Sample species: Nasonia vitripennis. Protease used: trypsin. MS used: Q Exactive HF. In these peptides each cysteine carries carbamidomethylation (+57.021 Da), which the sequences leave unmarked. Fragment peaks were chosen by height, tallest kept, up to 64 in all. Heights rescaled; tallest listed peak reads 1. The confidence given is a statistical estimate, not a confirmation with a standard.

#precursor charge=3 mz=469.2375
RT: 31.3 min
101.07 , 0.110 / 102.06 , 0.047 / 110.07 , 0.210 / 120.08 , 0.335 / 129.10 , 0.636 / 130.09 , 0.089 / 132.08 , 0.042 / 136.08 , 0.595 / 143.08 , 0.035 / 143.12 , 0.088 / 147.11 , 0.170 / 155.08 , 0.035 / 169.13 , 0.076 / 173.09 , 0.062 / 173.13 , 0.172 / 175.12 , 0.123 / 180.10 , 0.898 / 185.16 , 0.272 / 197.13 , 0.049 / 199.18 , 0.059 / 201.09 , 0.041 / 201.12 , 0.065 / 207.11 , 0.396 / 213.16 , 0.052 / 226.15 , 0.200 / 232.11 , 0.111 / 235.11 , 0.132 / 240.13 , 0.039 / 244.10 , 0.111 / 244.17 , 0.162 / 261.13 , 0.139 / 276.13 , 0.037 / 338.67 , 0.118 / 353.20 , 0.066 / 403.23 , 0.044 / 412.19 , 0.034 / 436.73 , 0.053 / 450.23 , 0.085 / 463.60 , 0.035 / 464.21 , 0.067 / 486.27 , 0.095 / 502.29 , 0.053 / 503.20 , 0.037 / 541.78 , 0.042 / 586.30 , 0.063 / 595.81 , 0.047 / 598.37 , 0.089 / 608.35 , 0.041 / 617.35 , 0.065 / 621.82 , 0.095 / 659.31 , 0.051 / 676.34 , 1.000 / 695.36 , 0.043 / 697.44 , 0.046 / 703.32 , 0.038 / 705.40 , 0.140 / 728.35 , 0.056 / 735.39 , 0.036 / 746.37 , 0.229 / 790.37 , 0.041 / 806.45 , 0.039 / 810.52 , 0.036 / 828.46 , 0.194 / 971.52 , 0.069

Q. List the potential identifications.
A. YAAEPKPEEFPK, 99%

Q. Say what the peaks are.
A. 102.06 = E immonium, 120.08 = F immonium, 129.10 = y1-18, 130.09 = y1-17, 136.08 = Y immonium, 147.11 = y1, 207.11 = a2, 226.15 = y2-18, 235.11 = b2, 244.17 = y2, 486.27 = y8(2+), 541.78 = y9-18(2+), 586.30 = y10(2+), 621.82 = y11(2+), 728.35 = y6-18, 746.37 = y6, 971.52 = y8

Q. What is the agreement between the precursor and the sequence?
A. Referenced to the computed m/z of 469.2381, the error is -1.3 ppm.

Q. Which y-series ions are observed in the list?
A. y1, y2, y6, y8, y10 and y11.